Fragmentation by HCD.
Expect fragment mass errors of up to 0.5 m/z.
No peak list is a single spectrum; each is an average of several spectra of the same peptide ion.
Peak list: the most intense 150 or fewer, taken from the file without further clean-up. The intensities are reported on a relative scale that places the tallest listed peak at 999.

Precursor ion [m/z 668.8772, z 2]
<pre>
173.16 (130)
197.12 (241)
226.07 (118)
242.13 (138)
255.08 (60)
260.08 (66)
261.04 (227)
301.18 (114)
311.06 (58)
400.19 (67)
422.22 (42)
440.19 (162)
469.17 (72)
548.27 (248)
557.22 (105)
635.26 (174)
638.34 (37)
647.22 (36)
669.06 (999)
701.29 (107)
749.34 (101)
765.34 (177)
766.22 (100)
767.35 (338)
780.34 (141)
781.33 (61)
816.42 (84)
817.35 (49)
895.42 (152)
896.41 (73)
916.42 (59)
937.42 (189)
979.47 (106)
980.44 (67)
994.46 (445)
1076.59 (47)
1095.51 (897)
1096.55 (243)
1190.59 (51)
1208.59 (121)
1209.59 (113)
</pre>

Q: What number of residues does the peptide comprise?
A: Its length is 12 residues.

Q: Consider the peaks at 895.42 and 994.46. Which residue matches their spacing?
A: The residue mass of valine (V) is 99.07, which matches the gap of 99.04.

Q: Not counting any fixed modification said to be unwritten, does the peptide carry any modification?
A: No, nothing to report.

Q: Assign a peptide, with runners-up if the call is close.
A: KITVDSATLFNK
Probability correct: 99%

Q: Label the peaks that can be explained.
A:
242.13	b2
261.04	y2
548.27	y10++
557.22	b5
780.34	y7
781.33	y7 M+1
816.42	b8
817.35	b8 M+1
895.42	y8
896.41	y8 M+1
994.46	y9
1076.59	b10
1095.51	y10
1096.55	y10 M+1
1208.59	y11
1209.59	y11 M+1